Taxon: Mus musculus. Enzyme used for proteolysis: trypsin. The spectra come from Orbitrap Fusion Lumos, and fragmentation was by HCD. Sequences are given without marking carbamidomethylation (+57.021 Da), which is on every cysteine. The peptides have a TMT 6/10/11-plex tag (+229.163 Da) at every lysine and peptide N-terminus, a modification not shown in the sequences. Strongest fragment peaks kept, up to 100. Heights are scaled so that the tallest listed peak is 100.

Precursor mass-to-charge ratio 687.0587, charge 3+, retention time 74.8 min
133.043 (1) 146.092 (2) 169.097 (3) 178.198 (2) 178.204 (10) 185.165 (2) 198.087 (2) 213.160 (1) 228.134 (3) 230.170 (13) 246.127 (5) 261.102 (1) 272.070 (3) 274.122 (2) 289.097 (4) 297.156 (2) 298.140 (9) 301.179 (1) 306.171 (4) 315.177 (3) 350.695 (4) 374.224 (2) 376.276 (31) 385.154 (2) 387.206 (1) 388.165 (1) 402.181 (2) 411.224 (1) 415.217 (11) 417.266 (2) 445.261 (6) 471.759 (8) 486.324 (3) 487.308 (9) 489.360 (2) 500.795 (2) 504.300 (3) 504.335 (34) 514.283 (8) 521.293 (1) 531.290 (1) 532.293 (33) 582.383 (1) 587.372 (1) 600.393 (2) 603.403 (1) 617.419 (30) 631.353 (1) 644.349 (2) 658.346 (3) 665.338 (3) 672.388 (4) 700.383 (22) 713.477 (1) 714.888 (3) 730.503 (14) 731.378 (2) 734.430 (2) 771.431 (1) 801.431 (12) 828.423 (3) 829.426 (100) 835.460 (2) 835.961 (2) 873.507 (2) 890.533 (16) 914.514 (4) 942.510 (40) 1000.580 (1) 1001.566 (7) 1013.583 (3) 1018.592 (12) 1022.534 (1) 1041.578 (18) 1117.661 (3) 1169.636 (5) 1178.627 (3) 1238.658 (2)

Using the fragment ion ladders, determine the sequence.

The precursor sits at m/z 687.0587 with charge 3+, so the neutral mass is 2058.154 Da.

The y series goes from the C-terminus, and its starting value is water plus a proton (19.018):
y1 376.276: +357.258 = K(+229.16)
y2 504.335: +128.059 = Q
y3 617.419: +113.084 = L/I
y4 730.503: +113.084 = L/I
y5 890.533: +160.030 = C(+57.02)
y6 1018.592: +128.059 = Q
y7 1117.661: +99.069 = V
Between the last y ion and the whole peptide (MH+): 941.50 = a stretch of undetermined residues

The b ions, taken from the N-terminus, build up from a proton (1.007):
b2 374.224: +373.217 = tentatively G + S, after taking off the terminal +229.16, order unknown
b3 445.261: +71.037 = A
b4 532.293: +87.032 = S
b6 700.383: +168.090 = tentatively A + P, order unknown
b7 829.426: +129.043 = E
b8 942.510: +113.084 = L/I
b9 1041.578: +99.068 = V
b10 1169.636: +128.058 = Q

These singly charged ions give only part of the sequence: <373.217>AS<168.090>ELVQCLLQK. Mass does not tell L from I, so L stands for either.

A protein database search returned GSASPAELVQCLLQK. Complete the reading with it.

373.217: [+229.1629]-GS, 373.216 by calculation
168.090: PA, 168.090 by calculation
The whole peptide comes to 2058.155 Da, against 2058.154 measured.

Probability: 99%
Assignments: imm(C(cam)) (133.043) | internal PA (169.097) | internal LV-CO (185.165) | internal LV (213.160) | internal VQ (228.134) | cleaved tag (230.170) | internal CL-CO (246.127) | internal QC-CO (261.102) | internal CL (274.122) | internal QC (289.097) | internal PAE (298.140) | b2 (374.224) | y1 (376.276) | internal CLL (387.206) | internal VQC (388.165) | internal QCL (402.181) | internal PAEL (411.224) | a3 (417.266) | b3 (445.261) | y2-H2O (486.324) | y2-NH3 (487.308) | a4 (504.300) | y2 (504.335) | b4-H2O (514.283) | b4 (532.293) | y3-NH3 (600.393) | y3 (617.419) | a6 (672.388) | b6 (700.383) | y4-NH3 (713.477) | y4 (730.503) | a7 (801.431) | b7 (829.426) | y5-NH3 (873.507) | y5 (890.533) | a8 (914.514) | b8 (942.510) | y6-NH3 (1001.566) | a9 (1013.583) | y6 (1018.592) | b9 (1041.578) | y7 (1117.661) | b10 (1169.636)